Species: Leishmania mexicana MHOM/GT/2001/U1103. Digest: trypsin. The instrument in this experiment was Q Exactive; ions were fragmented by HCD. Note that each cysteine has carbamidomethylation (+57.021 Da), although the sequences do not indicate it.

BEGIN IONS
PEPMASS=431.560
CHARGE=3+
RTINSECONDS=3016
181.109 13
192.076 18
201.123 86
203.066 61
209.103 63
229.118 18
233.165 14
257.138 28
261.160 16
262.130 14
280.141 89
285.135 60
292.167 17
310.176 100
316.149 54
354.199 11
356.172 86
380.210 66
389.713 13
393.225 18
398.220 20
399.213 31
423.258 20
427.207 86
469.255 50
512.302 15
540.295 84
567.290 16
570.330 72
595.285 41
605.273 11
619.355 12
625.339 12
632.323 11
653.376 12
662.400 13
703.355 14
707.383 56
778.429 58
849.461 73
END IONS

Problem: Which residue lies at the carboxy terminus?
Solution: Lysine, written K.

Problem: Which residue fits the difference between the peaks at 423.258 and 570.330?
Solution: The spacing of 147.072 matches phenylalanine (F), whose residue mass is 147.068.

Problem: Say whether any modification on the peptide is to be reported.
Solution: No modifications to list.

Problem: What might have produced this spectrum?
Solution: GASDLAAHFLYK
Est. probability: 99%

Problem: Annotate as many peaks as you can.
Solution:
310.176 → y2
280.141 → internal-AAH
427.207 → internal-AAHF
356.172 → internal-AHF
849.461 → y7
570.330 → y4
778.429 → y6
707.383 → y5
316.149 → internal-SDL
469.255 → internal-AHFL
398.220 → internal-HFL
423.258 → y3
393.225 → internal-LAAH
292.167 → y2-H2O
389.713 → y6++
354.199 → y5++